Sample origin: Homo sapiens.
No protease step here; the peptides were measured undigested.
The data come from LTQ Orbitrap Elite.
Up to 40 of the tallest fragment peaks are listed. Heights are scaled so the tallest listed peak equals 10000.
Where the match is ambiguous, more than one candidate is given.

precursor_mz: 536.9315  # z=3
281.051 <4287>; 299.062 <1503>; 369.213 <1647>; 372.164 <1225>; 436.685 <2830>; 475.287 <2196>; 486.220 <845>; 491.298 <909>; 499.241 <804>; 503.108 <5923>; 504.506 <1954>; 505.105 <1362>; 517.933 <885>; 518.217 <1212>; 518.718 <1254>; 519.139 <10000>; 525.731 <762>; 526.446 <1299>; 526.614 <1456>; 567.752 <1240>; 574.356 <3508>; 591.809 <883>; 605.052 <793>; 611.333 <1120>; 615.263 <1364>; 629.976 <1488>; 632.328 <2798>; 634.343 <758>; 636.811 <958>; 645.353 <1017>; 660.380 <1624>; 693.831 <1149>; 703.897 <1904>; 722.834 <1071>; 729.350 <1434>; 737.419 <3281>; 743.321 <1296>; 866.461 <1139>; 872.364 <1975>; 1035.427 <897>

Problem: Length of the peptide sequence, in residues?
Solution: 13 residues.

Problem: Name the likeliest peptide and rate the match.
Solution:
#1 IENEEQEYVQTVK (almost certain)

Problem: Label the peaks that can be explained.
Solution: 369.213 = y6^2+, 475.287 = y4, 486.220 = b4, 574.356 = y5, 615.263 = b5, 737.419 = y6, 743.321 = b6, 866.461 = y7, 872.364 = b7, 1035.427 = b8